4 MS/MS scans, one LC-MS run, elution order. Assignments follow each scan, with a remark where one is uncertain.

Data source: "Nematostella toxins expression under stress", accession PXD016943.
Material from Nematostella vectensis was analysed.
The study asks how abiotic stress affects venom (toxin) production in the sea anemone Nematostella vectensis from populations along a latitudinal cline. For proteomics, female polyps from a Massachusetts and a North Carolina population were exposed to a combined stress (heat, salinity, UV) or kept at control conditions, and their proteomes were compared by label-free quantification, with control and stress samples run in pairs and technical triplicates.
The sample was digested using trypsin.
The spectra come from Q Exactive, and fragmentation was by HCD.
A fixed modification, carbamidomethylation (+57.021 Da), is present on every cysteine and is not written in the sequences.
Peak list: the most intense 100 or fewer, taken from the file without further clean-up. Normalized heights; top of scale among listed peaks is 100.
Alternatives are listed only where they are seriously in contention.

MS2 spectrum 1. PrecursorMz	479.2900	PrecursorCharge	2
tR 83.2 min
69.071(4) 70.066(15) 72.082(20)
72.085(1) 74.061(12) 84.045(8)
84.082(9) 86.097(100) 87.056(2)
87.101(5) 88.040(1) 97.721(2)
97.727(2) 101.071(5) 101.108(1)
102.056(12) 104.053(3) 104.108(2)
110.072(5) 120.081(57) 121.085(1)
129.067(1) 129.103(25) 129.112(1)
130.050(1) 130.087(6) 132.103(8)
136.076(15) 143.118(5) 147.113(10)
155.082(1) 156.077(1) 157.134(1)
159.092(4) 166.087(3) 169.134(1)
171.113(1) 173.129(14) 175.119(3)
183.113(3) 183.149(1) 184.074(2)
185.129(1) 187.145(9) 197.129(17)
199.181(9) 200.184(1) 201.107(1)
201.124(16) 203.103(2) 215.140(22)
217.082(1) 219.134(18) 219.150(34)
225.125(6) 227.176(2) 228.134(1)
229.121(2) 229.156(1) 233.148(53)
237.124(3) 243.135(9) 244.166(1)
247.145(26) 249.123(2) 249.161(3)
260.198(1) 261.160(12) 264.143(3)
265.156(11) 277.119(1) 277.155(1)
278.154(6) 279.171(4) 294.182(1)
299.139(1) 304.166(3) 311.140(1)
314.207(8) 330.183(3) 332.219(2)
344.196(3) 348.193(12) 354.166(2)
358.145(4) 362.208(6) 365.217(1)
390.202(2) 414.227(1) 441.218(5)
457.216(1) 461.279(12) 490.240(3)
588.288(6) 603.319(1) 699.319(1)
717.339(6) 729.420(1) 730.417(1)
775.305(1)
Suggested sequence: no peptide assigned

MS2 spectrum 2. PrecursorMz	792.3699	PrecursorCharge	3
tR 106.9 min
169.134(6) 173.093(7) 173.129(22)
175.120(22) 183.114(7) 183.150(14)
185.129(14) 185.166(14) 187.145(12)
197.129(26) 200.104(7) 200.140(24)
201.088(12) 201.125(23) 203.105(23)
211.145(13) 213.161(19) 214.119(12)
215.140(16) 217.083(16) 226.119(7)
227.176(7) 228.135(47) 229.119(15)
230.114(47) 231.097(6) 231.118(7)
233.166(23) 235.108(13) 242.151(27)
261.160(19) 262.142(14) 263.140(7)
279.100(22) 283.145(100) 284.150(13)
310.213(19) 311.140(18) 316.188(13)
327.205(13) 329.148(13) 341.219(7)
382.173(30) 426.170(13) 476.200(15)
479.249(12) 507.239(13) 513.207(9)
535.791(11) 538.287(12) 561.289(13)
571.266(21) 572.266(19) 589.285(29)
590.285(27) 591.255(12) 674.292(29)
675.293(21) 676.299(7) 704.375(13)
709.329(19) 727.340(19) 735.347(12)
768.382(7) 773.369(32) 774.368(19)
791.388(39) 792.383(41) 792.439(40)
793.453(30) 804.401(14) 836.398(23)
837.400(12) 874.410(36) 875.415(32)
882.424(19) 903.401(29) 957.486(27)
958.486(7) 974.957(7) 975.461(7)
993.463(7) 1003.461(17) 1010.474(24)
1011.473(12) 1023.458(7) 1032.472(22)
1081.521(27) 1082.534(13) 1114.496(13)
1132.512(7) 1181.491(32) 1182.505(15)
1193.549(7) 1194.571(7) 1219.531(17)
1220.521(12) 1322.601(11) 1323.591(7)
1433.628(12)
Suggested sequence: ENRGDMSLYDLAQNTEYLDK
Certainty: fairly confident
Other contenders: nothing close
Assigned peaks: 1181.491: b10; 903.401: b8; 589.285: y10-NH3²⁺; 674.292: b12-H2O²⁺; 1081.521: y9; 1010.474: y8; 882.424: y7; 262.142: y2; 1082.534: y9 13C; 591.255: b10²⁺; 1011.473: y8 13C; 538.287: y4; 768.382: y6; 993.463: y8-NH3

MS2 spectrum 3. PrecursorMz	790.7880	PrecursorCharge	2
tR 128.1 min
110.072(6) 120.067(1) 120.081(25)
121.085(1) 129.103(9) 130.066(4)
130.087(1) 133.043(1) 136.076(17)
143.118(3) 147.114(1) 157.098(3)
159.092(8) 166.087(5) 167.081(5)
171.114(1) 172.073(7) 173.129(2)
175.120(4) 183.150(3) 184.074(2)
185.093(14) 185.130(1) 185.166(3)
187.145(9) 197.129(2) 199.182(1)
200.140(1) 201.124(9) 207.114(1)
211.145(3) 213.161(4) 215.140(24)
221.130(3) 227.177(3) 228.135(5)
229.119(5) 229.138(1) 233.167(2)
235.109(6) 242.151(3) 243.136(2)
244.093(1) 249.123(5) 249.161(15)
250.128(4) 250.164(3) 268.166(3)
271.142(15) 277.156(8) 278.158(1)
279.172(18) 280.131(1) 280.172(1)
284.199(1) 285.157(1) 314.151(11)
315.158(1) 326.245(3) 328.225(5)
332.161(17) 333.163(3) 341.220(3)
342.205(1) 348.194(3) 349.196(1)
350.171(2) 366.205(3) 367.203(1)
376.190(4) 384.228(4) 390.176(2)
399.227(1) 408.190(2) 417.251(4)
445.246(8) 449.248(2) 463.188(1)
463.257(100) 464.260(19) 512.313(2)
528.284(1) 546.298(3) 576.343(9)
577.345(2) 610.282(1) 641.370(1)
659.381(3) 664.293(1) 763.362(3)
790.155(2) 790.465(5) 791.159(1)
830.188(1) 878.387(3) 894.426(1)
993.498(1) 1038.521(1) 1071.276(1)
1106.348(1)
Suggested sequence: none found

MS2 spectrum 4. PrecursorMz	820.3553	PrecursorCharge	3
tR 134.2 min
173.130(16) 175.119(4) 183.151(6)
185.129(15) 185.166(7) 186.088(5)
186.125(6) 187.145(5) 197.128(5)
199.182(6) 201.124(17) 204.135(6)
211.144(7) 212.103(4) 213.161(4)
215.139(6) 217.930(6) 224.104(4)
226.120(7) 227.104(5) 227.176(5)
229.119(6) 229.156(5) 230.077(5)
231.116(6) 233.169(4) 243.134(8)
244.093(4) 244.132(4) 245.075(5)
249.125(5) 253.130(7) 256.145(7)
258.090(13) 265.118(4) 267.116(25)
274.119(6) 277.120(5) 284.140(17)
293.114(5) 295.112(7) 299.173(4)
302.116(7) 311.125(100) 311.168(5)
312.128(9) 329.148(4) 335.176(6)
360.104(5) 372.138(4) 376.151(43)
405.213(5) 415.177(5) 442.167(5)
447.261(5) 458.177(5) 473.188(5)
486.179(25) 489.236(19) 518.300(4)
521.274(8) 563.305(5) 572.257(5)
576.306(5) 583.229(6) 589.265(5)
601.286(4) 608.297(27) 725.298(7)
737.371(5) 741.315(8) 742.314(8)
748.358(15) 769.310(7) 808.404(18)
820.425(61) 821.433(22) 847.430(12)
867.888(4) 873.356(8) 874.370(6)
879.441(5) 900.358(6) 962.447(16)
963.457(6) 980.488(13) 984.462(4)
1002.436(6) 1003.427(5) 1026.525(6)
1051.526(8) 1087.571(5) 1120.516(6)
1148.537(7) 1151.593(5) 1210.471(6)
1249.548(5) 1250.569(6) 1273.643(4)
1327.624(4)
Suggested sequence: not identified